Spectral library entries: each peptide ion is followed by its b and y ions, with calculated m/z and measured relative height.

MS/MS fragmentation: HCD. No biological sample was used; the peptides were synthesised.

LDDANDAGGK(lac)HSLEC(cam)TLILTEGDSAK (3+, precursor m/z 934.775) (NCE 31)
* '147.113': 15 y1
* '218.150': 5 y2
* '229.118': 45 b2
* '305.182': 24 y3
* '344.145': 56 b3
* '415.182': 12 b4
* '420.209': 8 y4
* '477.230': 42 y5
* '606.273': 22 y6
* '644.252': 14 b6
* '683.815': 8 b13^2
* '707.321': 83 y7
* '715.289': 1 b7
* '748.337': 5 b14^2
* '775.393': 1 y14^2
* '820.405': 100 y8
* '933.489': 59 y9
* '1046.573': 14 y10
* '1147.620': 16 y11
* '1166.507': 3 b11
* '1230.090': 1 y23^2
* '1253.539': 1 b12
* '1345.116': 1 y25^2
* '1366.623': 4 b13
* '1436.694': 1 y13
* '1495.666': 6 b14

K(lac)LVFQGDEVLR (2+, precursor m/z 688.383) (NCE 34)
* '175.119': 5 y1
* '288.203': 1 y2
* '314.207': 4 b2
* '387.271': 1 y3
* '413.276': 4 b3
* '482.248': 1 y8^2
* '516.314': 1 y4
* '560.344': 1 b4
* '631.341': 1 y5
* '688.362': 100 y6
* '816.421': 3 y7
* '963.489': 8 y8
* '989.494': 1 b8
* '1062.558': 8 y9
* '1175.642': 2 y10
* '1201.646': 2 b10

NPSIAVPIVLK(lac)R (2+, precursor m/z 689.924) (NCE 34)
* '175.119': 25 y1
* '212.103': 22 b2
* '299.135': 7 b3
* '375.235': 2 y2
* '399.266': 4 y6^2
* '412.219': 3 b4
* '483.256': 13 b5
* '488.319': 7 y3
* '582.325': 2 b6
* '587.388': 3 y4
* '700.472': 2 y5
* '797.524': 100 y6
* '896.593': 20 y7
* '967.630': 49 y8
* '1080.714': 17 y9
* '1167.746': 12 y10

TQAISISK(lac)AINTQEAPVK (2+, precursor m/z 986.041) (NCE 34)
* '147.113': 13 y1
* '230.114': 63 b2
* '301.151': 100 b3
* '343.234': 22 y3
* '414.271': 18 y4
* '501.267': 7 b5
* '543.314': 12 y5
* '886.463': 34 y8
* '999.547': 22 y9
* '1070.584': 42 y10
* '1270.700': 15 y11
* '1357.732': 48 y12
* '1470.816': 13 y13
* '1557.848': 42 y14

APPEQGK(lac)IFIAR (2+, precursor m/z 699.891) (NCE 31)
* '169.097': 59 b2
* '175.119': 50 y1
* '266.150': 3 b3
* '395.193': 8 b4
* '438.769': 2 y7^2
* '506.309': 10 y4
* '523.251': 7 b5
* '580.273': 2 b6
* '615.846': 28 y10^2
* '619.393': 8 y5
* '664.372': 100 y11^2
* '780.389': 3 b7
* '819.509': 5 y6
* '876.530': 17 y7
* '893.473': 1 b8
* '1004.589': 31 y8
* '1133.631': 13 y9
* '1230.684': 97 y10
* '1327.737': 1 y11

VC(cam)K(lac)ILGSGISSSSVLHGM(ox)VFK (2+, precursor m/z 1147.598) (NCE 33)
* '294.181': 18 y2
* '597.307': 52 y5
* '734.365': 81 y6
* '743.412': 19 b6
* '776.395': 24 y15^2
* '847.449': 45 y7
* '1033.550': 18 y9
* '1207.614': 32 y11
* '1294.646': 88 y12
* '1407.730': 23 y13
* '1464.752': 69 y14
* '1551.784': 28 y15
* '1608.805': 100 y16
* '1721.889': 67 y17

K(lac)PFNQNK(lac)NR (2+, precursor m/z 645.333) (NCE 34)
* '175.119': 12 y1
* '289.162': 11 y2
* '298.176': 19 b2
* '366.193': 1 y5^2
* '423.215': 2 y6^2
* '445.245': 32 b3
* '489.278': 12 y3
* '496.749': 5 y7^2
* '501.256': 1 b7^2
* '545.275': 68 y8^2
* '559.287': 5 b4
* '603.321': 27 y4
* '687.346': 3 b5
* '731.379': 30 y5
* '801.389': 5 b6
* '845.422': 80 y6
* '992.491': 91 y7
* '1001.505': 1 b7
* '1089.544': 100 y8
* '1115.548': 1 b8

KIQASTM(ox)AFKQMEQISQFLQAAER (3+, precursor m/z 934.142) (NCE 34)
* '175.119': 72 y1
* '304.162': 9 y2
* '375.199': 22 y3
* '446.236': 25 y4
* '574.294': 31 y5
* '687.378': 35 y6
* '834.447': 34 y7
* '962.505': 16 y8
* '977.496': 13 y16^2
* '1049.537': 100 y9
* '1086.532': 10 y18^2
* '1162.621': 29 y10
* '1250.656': 41 b11
* '1290.680': 17 y11

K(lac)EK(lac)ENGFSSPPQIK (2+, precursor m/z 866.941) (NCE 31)
* '147.113': 33 y1
* '260.197': 13 y2
* '330.166': 40 b2
* '485.308': 14 y4
* '530.282': 44 b3
* '582.361': 100 y5
* '602.304': 3 y11^2
* '659.325': 12 b4
* '669.393': 10 y6
* '702.362': 2 y12^2
* '737.346': 9 b12^2
* '756.425': 16 y7
* '766.883': 2 y13^2
* '773.368': 2 b5
* '830.389': 8 b6
* '903.493': 3 y8
* '960.515': 15 y9
* '977.457': 6 b7
* '1074.558': 23 y10
* '1151.521': 1 b9
* '1203.600': 11 y11
* '1403.717': 11 y12
* '1532.759': 6 y13

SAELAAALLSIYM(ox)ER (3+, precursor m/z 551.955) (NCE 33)
* '159.076': 37 b2
* '175.119': 20 y1
* '288.119': 21 b3
* '304.162': 11 y2
* '307.634': 6 y4^2
* '401.203': 11 b4
* '451.197': 20 y3
* '472.240': 13 b5
* '543.277': 33 b6
* '614.260': 100 y4
* '614.314': 49 b7
* '727.344': 31 y5
* '727.398': 8 b8
* '814.376': 99 y6
* '927.460': 31 y7
* '1040.544': 8 y8
* '1111.582': 4 y9
* '1182.619': 3 y10
* '1253.656': 2 y11

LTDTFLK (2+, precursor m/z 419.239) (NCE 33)
* '147.113': 20 y1
* '215.139': 100 b2
* '260.197': 13 y2
* '407.265': 3 y3
* '508.313': 7 y4
* '724.388': 12 y6

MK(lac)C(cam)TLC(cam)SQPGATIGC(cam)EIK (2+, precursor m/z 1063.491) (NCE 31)
* '147.113': 30 y1
* '260.197': 21 y2
* '332.164': 100 b2
* '866.357': 44 b6
* '948.482': 3 y9